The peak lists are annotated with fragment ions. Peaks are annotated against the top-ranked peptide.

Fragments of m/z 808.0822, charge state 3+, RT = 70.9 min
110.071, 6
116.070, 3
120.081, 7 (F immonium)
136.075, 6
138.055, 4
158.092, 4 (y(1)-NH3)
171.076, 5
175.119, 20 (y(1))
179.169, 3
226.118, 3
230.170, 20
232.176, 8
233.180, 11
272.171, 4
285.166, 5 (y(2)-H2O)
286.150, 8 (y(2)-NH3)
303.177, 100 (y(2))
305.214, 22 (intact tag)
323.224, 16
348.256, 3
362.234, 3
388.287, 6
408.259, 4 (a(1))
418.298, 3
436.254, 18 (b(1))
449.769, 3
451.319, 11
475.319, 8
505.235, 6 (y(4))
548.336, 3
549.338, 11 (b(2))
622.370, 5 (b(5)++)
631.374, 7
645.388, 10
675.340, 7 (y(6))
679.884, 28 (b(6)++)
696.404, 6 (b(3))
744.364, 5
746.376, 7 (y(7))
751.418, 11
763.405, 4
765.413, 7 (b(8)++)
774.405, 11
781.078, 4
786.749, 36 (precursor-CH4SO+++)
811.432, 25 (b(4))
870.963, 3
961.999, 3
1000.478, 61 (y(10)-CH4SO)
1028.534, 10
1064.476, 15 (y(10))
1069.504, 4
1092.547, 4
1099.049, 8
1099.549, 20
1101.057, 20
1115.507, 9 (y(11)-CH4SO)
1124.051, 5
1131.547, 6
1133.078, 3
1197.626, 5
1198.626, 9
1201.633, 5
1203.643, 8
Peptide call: [TMTpro]-MLFDK[TMTpro]N[Deamidated]GNM[Oxidation]AGISDQR (0.99)
Modified residues: a TMTpro tag on the N-terminus, a TMTpro tag on K5, deamidation on N6 and oxidation on M9; Theoretical neutral mass: 2421.2278 Da; Matched intensity: 58%; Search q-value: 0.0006; Stretches of unproven order: G7-N8, G11-I12, S13-D14

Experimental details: This one is from Homo sapiens. The peptides result from digestion with trypsin. Mass spectrometer: Orbitrap Exploris 480. Fragmentation method: HCD.